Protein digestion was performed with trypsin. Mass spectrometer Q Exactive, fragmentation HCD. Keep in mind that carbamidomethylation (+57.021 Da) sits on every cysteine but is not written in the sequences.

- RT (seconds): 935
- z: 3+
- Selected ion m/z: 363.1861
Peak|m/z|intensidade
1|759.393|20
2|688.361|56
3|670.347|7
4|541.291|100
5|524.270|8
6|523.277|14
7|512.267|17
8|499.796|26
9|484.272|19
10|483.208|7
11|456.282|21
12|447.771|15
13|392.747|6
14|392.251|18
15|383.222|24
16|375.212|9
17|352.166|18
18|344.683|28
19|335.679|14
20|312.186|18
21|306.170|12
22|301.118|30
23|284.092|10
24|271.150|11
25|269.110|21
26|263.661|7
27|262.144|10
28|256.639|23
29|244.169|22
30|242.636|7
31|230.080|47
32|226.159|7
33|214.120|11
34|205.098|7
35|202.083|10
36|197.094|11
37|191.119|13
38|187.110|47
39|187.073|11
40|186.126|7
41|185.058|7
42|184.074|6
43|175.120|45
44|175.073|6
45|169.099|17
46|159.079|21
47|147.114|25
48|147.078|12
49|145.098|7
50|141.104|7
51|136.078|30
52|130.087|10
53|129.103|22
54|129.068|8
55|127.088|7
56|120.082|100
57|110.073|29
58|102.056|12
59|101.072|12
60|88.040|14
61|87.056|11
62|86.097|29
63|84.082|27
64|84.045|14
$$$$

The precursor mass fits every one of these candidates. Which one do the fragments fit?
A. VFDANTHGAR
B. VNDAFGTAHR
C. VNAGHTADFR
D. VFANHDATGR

The answer is VNDAFGTAHR, option B.

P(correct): 0.99
Assigned peaks: 87.06 -> immonium N | 88.04 -> immonium D | 110.07 -> immonium H | 120.08 -> immonium F | 159.08 -> int GT | 175.12 -> y1 | 186.13 -> a2 | 187.07 -> int DA | 197.09 -> b2-NH3 | 202.08 -> int ND-CO | 205.10 -> int FG | 214.12 -> b2 | 230.08 -> int ND | 242.64 -> y4²⁺ | 262.14 -> y5-H2O²⁺ | 271.15 -> y5²⁺ | 301.12 -> int NDA | 312.19 -> y2 | 335.68 -> y6-H2O²⁺ | 344.68 -> y6²⁺ | 383.22 -> y3 | 484.27 -> y4 | 523.28 -> y5-H2O | 524.27 -> y5-NH3 | 541.29 -> y5 | 670.35 -> y6-H2O | 688.36 -> y6 | 759.39 -> y7